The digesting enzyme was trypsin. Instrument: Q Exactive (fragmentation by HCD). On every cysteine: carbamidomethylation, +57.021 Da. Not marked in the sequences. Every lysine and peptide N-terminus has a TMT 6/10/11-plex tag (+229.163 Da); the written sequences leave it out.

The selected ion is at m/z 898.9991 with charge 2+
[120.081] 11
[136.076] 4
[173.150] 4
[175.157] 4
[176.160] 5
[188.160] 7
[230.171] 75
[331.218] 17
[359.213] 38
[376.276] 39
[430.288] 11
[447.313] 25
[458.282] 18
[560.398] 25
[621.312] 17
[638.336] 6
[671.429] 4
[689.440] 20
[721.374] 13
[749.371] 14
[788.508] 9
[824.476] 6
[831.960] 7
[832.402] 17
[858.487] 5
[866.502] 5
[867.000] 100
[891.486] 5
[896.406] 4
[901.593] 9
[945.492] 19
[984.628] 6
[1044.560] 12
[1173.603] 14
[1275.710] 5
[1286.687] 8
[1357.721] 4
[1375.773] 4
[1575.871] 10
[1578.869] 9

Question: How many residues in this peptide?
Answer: 11 residues in total.

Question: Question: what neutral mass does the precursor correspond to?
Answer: Applying (m/z − 1.00728) × 2 yields 1795.984 Da.

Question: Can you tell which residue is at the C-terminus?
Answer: That is lysine (K).

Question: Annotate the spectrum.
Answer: whole tag = 230.171 | a1 = 331.218 | b1 = 359.213 | y1 = 376.276 | a2 = 430.288 | y2 = 447.313 | b2 = 458.282 | y3 = 560.398 | b3 = 621.312 | y4-H2O = 671.429 | y4 = 689.440 | a4 = 721.374 | b4 = 749.371 | y5 = 788.508 | parent-CH4SO++ = 867.000 | b5 = 896.406 | y6 = 901.593 | b6-CH4SO = 945.492 | y7-CH4SO = 984.628 | b7-CH4SO = 1044.560 | b8-CH4SO = 1173.603 | b9-CH4SO = 1286.687 | b10-CH4SO = 1357.721

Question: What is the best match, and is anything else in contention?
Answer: EVM(+31.99)QM(+15.99)LVELAK 0.90

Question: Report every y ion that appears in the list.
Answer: y1, y2, y3, y4, y5 and y6.